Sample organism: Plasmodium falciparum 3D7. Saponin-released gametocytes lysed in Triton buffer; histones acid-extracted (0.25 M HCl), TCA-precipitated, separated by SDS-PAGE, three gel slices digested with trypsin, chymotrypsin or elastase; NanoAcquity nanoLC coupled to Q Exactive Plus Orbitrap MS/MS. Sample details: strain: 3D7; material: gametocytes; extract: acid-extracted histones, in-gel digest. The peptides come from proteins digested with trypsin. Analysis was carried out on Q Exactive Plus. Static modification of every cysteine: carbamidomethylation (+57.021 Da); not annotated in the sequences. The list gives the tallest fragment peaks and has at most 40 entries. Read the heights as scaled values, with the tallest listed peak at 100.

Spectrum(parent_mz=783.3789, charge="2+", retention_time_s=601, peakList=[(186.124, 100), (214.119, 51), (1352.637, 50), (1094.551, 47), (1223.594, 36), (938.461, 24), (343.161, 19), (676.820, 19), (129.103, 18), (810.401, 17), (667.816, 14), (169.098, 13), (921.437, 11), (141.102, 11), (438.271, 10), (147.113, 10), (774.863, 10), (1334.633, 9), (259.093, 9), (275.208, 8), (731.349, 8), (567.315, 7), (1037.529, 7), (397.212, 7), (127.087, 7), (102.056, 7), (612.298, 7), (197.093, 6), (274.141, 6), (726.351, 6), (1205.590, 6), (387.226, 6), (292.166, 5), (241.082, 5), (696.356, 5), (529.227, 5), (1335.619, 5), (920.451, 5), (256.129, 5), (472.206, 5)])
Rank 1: NVEEGVQNEEYKK
Confidence: almost certain, 99%
Close rivals: none close
Mods: none
Mass error: +4.0 ppm
Share of listed intensity explained: 90%
Backbone bonds with an ion: 12 of 12
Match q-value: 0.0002
Explained peaks: immonium E (102.056); y1-H2O+ (129.103); y1+ (147.113); a2+ (186.124); b2-NH3+ (197.093); b2+ (214.119); int EE-H2O (241.082); int EE (259.093); y2+ (275.208); int YK (292.166); b3+ (343.161); y3+ (438.271); b4+ (472.206); b5+ (529.227); y4+ (567.315); y10++ (612.298); y11-H2O++ (667.816); y11++ (676.820); y5+ (696.356); y12++ (726.351); precursor-NH3++ (774.863); y6+ (810.401); y7-H2O+ (920.451); y7-NH3+ (921.437); y7+ (938.461); y8+ (1037.529); y9+ (1094.551); y10-H2O+ (1205.590); y10+ (1223.594); y11-H2O+ (1334.633); y11-NH3+ (1335.619); y11+ (1352.637)